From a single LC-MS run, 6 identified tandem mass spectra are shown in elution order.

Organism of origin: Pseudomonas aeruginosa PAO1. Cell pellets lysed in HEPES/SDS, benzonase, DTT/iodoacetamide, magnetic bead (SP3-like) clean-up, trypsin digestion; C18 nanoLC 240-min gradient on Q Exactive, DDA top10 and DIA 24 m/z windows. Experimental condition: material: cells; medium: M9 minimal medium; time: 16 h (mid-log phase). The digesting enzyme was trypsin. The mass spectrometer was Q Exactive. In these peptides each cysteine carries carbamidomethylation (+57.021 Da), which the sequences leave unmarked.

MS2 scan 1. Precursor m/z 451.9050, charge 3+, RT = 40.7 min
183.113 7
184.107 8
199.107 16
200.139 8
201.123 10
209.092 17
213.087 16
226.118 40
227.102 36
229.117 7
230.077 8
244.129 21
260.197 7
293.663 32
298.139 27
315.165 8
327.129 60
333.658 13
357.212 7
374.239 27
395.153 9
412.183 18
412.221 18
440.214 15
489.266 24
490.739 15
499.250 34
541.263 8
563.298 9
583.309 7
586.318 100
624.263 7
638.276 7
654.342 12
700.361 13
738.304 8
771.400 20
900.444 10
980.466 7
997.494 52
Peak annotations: {"internal PE-28": 199.107, "a2": 201.123, "internal PE-18": 209.092, "internal PD": 213.087, "internal PE": 227.102, "b2": 229.117, "internal DN": 230.077, "internal DK": 244.129, "y2": 260.197, "y5(2+)": 293.663, "internal PEA": 298.139, "internal NPD": 327.129, "b3": 357.212, "y3": 374.239, "internal PEAN": 412.183, "internal PDNI": 440.214, "y4": 489.266, "b9(2+)": 490.739, "y9(2+)": 499.250, "y10(2+)": 563.298, "b5": 583.309, "y5": 586.318, "internal PEANPD": 624.263, "b6": 654.342, "y6": 700.361, "y7": 771.400, "y8": 900.444, "b9": 980.466, "y9": 997.494}
Hits:
* IDKPEANPDNIK (confident, 99%)
Taxon: Pseudomonas aeruginosa; Measured neutral mass: 1352.693 Da; Residues whose order the peaks leave open: I1-D2, I11-K12

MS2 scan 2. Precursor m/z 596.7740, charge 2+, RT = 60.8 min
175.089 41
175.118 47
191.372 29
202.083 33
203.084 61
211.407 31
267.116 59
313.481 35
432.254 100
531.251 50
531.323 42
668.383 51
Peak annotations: {"y1": 175.118, "a2": 267.116, "y4": 432.254, "y9(2+)": 531.251, "y5": 531.323, "y6": 668.383}
Hits:
* MYDDHVGSLR (confident, 99%)
Taxon: Pseudomonas aeruginosa; Measured neutral mass: 1191.533 Da; Residues whose order the peaks leave open: Y2-D4, G7-L9

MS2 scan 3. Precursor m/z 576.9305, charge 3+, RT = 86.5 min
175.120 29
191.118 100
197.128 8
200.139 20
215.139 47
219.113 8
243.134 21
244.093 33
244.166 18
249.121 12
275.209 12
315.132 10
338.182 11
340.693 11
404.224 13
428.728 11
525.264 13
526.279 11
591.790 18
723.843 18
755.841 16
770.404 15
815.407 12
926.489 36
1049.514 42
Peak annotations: {"a2": 191.118, "b2": 219.113, "internal GAD": 244.093, "y2": 244.166, "internal GADA": 315.132, "y9(2+)": 525.264, "y14-64(2+)": 723.843, "y14(2+)": 755.841, "y7": 815.407, "y9": 1049.514}
Hits:
* AFGADAM(ox)PHGWVDNPK (probable, 90%)
Taxon: Pseudomonas aeruginosa; Measured neutral mass: 1727.770 Da; Residues whose order the peaks leave open: A1-F2, G3-M7, P8-H9, G10-N14, P15-K16

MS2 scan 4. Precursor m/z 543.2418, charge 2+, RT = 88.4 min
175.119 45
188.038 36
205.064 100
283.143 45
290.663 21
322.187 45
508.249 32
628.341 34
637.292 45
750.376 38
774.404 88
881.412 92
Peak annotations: {"y1": 175.119, "b2": 205.064, "y2": 322.187, "y4": 508.249, "y5": 637.292, "y6": 750.376, "y7": 881.412}
Hits:
* GM(ox)MLEGEFR (confident, 99%)
Taxon: Pseudomonas aeruginosa; Measured neutral mass: 1084.469 Da; Residues whose order the peaks leave open: G1-M2, G6-E7

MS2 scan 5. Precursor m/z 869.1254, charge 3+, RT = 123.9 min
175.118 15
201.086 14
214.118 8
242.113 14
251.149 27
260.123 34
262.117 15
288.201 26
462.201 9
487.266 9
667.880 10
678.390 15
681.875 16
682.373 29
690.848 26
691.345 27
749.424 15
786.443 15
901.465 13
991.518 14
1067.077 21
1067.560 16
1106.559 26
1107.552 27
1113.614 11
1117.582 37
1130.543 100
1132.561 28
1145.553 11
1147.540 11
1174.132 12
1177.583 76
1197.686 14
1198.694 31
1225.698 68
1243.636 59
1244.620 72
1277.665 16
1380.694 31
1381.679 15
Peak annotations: {"y1": 175.118, "b3-18": 242.113, "internal IH": 251.149, "b3": 260.123, "y2": 288.201, "b13(2+)": 681.875, "y12(2+)": 690.848, "y12(2+) 13C": 691.345, "y6": 786.443, "y7": 901.465, "y10": 1130.543, "a12": 1197.686, "b12": 1225.698, "y11": 1243.636, "y12": 1380.694}
Hits:
* TGTLTSGRPQIIHLGGDDQEQLLR (probable, 90%)
Taxon: Pseudomonas aeruginosa; Measured neutral mass: 2604.354 Da; Residues whose order the peaks leave open: T1-T3, L4-I12, G15-D17, Q19-L22

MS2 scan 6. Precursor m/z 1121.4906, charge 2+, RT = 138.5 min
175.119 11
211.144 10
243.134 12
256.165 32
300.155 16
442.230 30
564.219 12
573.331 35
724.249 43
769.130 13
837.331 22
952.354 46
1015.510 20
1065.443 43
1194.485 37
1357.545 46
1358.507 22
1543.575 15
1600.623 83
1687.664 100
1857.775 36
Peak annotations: {"y1": 175.119, "internal IE": 243.134, "b3": 256.165, "internal IEG": 300.155, "b5": 442.230, "y4": 564.219, "y5": 724.249, "y6": 837.331, "y7": 952.354, "y8": 1065.443, "y9": 1194.485, "y10": 1357.545, "y13": 1600.623, "y14": 1687.664, "y16": 1857.775}
Hits:
* AAIEGLSGGEYELDICNCDR (confident, 99%)
Taxon: Pseudomonas aeruginosa; Measured neutral mass: 2240.967 Da; Residues whose order the peaks leave open: A1-I3, G8-E10, N17-D19